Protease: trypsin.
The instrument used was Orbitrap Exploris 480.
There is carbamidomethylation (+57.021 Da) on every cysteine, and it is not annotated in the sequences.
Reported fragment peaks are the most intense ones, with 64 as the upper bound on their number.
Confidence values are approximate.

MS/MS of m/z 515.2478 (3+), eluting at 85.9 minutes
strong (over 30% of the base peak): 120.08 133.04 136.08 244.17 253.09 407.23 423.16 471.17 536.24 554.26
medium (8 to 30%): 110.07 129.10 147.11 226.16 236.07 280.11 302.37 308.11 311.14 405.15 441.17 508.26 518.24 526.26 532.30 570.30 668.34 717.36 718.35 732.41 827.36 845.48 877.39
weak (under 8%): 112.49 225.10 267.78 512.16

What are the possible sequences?
1. DHSTLICFYYPK (almost certain, 99%)

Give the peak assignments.
y1 +K = 147.11, y2 +P = 244.17, y3 +Y = 407.23, y4 +Y = 570.30, y5 +F = 717.36, y6 +C = 877.39, b2 +DH = 253.09, b4 +ST = 441.17, b5 +L = 554.26, y1-H2O = 129.10, y2-H2O = 226.16, b4-H2O = 423.16, b5-H2O = 536.24, a2 = 225.10, a5 = 526.26, int CF-CO = 280.11, int CF = 308.11, int FY = 311.14, int CFY = 471.17, imm. H = 110.07, imm. F = 120.08, imm. C(cam) = 133.04, imm. Y = 136.08

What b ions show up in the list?
b2, b4 and b5.

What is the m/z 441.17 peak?
The peak at m/z 441.17 belongs to b4, i.e. the first 4 residues (DHST), charge 1+.

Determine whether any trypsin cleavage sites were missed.
No.

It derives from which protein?
Probable proline--tRNA ligase, mitochondrial (AIM10, P39965), residues 265 to 276.